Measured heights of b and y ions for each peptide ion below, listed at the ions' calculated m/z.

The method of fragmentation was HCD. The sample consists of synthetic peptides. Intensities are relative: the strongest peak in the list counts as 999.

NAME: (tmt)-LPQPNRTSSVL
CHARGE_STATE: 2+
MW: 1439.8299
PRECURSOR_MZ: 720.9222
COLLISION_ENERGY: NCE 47
        m/z intensidade  atribuição
    132.102          30          y1
    231.170         270          y2
    343.254         999          b1
    440.307         100          b2
    468.285          20       b6 2+
    568.366         490          b3
    662.383          40          y6
    776.426          20          y7
    779.461          40          b5
    873.479         170          y8
   1001.537          20          y9
   1098.590         270         y10
END

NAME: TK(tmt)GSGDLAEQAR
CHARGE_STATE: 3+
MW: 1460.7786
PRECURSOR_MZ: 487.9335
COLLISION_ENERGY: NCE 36
        m/z intensidade  atribuição
    175.119         420          y1
    246.156          90          y2
    374.215         250          y3
    388.211          60       b6 2+
    459.313         330          b2
    503.257         500          y4
    516.334         160          b3
    574.294         999          y5
    603.366          70          b4
    680.873          40      y11 2+
    687.378         350          y6
    775.415         280          b6
    802.405         110          y7
    859.427         230          y8
    946.459          30          y9
   1003.480          60         y10
END

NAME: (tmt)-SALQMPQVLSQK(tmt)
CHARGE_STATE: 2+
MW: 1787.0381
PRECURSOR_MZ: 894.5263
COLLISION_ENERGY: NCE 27
        m/z intensidade  atribuição
    317.202         130          b1
    376.276         240          y1
    388.239         220          b2
    501.323         380          b3
    504.334         120          y2
    514.819          50       y7 2+
    580.339          20       y8 2+
    591.366         350          y3
    629.382         599          b4
    704.450         220          y4
    760.422         999          b5
    803.519          80          y5
    931.577          30          y6
    985.534          60          b7
   1028.630         909          y7
   1084.602         110          b8
   1159.671         210          y8
   1197.686         100          b9
   1284.718          30         b10
   1287.729         130          y9
   1400.813          60         y10
   1412.777          30         b11
   1471.850          40         y11
END

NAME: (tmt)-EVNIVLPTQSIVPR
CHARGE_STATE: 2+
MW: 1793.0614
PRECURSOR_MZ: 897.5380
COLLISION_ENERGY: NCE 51
        m/z intensidade  atribuição
    175.119         280          y1
    272.172         230          y2
    359.213         909          b1
    371.240          50          y3
    458.281         370          b2
    484.324          20          y4
    572.324         999          b3
    685.408         380          b4
    699.415          10          y6
    784.477         170          b5
END

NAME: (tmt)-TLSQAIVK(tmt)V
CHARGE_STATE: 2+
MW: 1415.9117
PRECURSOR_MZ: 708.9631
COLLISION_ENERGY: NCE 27
        m/z intensidade  atribuição
    331.218         230          b1
    444.302         320          b2
    475.344         290          y2
    531.334         170          b3
    574.413         210          y3
    650.424         999       b8 2+
    730.430         250          b5
    758.534         230          y5
    843.514         250          b6
    886.592          90          y6
    942.582         200          b7
    973.624         230          y7
   1086.708         120          y8
END

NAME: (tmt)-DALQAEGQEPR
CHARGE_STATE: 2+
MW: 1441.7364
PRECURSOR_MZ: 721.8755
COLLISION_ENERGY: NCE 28
        m/z intensidade  atribuição
    175.119          50          y1
    272.172         999          y2
    345.197         310          b1
    401.214          30          y3
    416.234         120          b2
    529.318         130          b3
    586.294         310          y5
    657.377         140          b4
    715.337          50          y6
    728.414          90          b5
    786.374          80          y7
    857.457         200          b6
    914.433          80          y8
   1027.517          50          y9
   1042.537          50          b8
   1098.554          90         y10
   1171.579         250          b9
END

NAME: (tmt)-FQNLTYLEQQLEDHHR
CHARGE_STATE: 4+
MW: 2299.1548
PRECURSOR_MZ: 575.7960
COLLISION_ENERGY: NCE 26
        m/z intensidade  atribuição
    175.119          81          y1
    225.122          10       y3 2+
    312.178          81          y2
    347.157          10       y5 2+
    377.239          91          b1
    435.550          10      y10 3+
    449.237         101          y3
    489.904          40      y11 3+
    505.297         242          b2
    531.757          71       y8 2+
    561.281          10      y13 3+
    564.264          81          y4
    596.279         282       y9 2+
    619.340         999          b3
    652.821         434      y10 2+
    693.306          91          y5
    732.424         212          b4
    734.352         545      y11 2+
    784.876         565      y12 2+
    806.390          71          y6
    833.472         121          b5
    841.418          30      y13 2+
    934.449          50          y7
    996.535          40          b6
   1062.508          30          y8
   1063.529          30      b15 2+
   1191.550          30          y9
END

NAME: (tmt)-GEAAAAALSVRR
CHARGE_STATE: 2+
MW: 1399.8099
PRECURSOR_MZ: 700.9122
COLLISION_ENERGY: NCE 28
        m/z intensidade  atribuição
    175.119         789          y1
    287.192          70          b1
    331.220          20          y2
    416.234         160          b2
    487.271         100          b3
    517.320          10          y4
    558.308         130          b4
    613.856         170      b11 2+
    629.346         170          b5
    700.383         999          b6
    771.420         240          b7
    843.516          20          y8
    884.504         110          b8
    914.553          20          y9
    971.536         100          b9
   1070.604          60         b10
   1226.705         280         b11
END

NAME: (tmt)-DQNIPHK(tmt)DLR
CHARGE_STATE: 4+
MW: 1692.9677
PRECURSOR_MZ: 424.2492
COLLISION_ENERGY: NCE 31
        m/z intensidade  atribuição
    175.119          60          y1
    288.203         450          y2
    299.854          40       y5 3+
    332.205          90       y6 3+
    345.197          70          b1
    380.748          40       y4 2+
    403.230          10          y3
    449.277         140       y5 2+
    469.598          20       b8 3+
    473.256         280          b2
    497.803         999       y6 2+
    554.345          20       y7 2+
    587.299         679          b3
    611.367          20       y8 2+
    700.383          40          b4
END

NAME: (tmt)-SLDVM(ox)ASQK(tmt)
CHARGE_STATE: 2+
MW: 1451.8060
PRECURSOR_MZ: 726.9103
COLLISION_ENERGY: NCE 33
        m/z intensidade  atribuição
    317.202         272          b1
    376.276         363          y1
    430.286         182          b2
    504.334         182          y2
    545.313         999          b3
    591.366         182          y3
    644.382         272          b4
    662.403         272          y4
    809.439          91          y5
    908.507         272          y6
END

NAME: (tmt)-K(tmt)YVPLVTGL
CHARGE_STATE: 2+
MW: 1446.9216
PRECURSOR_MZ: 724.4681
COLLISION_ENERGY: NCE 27
        m/z intensidade  atribuição
    132.102          10          y1
    189.123          30          y2
    290.171         140          y3
    389.239          40          y4
    473.810          20       b4 2+
    530.352         320       b5 2+
    579.886         999       b6 2+
    587.428          20          b1
    599.376         200          y6
    630.410         799       b7 2+
    658.921         350       b8 2+
    750.491          30          b2
    849.560         220          b3
   1059.697          60          b5
   1158.765         100          b6
END